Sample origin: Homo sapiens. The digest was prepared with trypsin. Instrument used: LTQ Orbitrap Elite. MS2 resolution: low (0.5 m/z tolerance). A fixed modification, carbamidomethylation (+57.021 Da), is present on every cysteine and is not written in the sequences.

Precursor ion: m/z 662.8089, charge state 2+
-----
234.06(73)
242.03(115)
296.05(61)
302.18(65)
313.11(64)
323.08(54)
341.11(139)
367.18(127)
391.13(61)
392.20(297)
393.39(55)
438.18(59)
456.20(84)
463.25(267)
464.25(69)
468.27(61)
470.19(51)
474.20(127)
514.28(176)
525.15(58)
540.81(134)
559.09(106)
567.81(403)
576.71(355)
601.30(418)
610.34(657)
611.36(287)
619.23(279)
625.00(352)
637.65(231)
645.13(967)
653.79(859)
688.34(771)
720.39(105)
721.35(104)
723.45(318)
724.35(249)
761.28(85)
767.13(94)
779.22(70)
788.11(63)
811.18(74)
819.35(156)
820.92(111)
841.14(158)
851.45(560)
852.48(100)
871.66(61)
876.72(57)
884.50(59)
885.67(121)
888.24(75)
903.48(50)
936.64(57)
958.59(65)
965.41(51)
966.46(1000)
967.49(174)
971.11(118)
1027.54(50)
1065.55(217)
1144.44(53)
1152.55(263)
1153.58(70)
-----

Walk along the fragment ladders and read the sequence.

Converting the precursor at m/z 662.8089 (2+) to neutral mass gives 1323.603 Da.

Start at 19.018 (water plus a proton) and follow the y series from the C-terminus:
y? 367.18: +348.16 = residues left unassigned
y? 514.28: +147.10 = F
y? 601.30: +87.02 = S
y? 688.34: +87.04 = S
y? 851.45: +163.11 = Y
y? 966.46: +115.01 = D
y? 1065.55: +99.09 = V
y? 1152.55: +87.00 = S
Delta (MH+ - last y): 172.06 = tentatively A + T, or D + G, order unknown

Series: b; read from: N-terminus; start: a proton (1.007):
b? 474.20: +473.19 = residues left unassigned
b? 724.35: +250.15 = tentatively H + L/I, or S + Y, order unknown
b? 958.59: +234.24 = tentatively A + Y, or F + S, or H + P, or M(+15.99) + S, order unknown
b? 1144.44: +185.85 = tentatively W, or A + D, or E + G, or S + V, order unknown
MH+ minus water minus the last b ion: 162.16 = residues left unassigned

Combined: [172.06]SVDYSSF[185.85][162.16]. These steps give only the mass of each gap.

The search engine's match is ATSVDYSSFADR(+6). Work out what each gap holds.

172.06 Da is AT, whose residues add up to 172.085.
185.85 Da is AD, whose residues add up to 186.064.
162.16 Da is R(+6), whose residues add up to 162.121.
Calculated mass 1323.604 Da; observed 1323.603 Da.

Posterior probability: 99%
What each peak is: b3-18 at 242.03, b4-18 at 341.11, y3 at 367.18, b5-18 at 456.20, b5 at 474.20, y4 at 514.28, y10-18^2 at 567.81, y10^2 at 576.71, y5 at 601.30, b6-18 at 619.23, prec-18^2 at 653.79, y6 at 688.34, b7 at 724.35, y7 at 851.45, y7 isotope at 852.48, b9 at 958.59, y8 at 966.46, y8 isotope at 967.49, y9 at 1065.55, b11 at 1144.44, y10 at 1152.55, y10 isotope at 1153.58